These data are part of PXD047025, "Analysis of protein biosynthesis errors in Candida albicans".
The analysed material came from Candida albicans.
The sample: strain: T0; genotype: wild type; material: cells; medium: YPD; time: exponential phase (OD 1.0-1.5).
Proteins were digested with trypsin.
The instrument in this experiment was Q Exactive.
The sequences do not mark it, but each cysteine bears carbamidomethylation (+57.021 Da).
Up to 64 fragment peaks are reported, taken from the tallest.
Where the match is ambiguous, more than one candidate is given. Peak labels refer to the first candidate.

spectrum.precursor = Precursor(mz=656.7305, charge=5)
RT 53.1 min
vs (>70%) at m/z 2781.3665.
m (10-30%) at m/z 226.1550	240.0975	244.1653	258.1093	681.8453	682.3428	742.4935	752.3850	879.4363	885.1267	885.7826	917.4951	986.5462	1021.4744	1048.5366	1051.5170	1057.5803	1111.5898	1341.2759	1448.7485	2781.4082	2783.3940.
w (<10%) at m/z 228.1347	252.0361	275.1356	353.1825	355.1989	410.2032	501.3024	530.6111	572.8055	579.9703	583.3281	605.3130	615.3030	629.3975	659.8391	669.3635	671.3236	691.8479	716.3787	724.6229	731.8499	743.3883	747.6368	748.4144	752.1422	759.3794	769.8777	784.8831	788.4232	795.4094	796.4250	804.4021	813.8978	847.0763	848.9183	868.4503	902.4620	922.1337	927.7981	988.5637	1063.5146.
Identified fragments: 244.1653 = y2; 501.3024 = y4; 629.3975 = y5; 742.4935 = y6; 986.5462 = y8; 1057.5803 = y9; 743.3883 = y12²⁺; 868.4503 = y14²⁺; 885.1267 = y22³⁺; 2781.3665 = y24; 927.7981 = y24³⁺; 605.3130 = y26⁵⁺; 258.1093 = b3; 226.1550 = y2-H2O; 355.1989 = y3-H2O; 240.0975 = b3-H2O
Peptide candidates:
1. GAEQLGAGDVEKEYPHLNQWAEDIKKEPK | very likely
Monoisotopic mass: 3278.6208 Da; Precursor mass error: -1.4 ppm; Explained intensity: 37%; Bonds covered: 11 of 28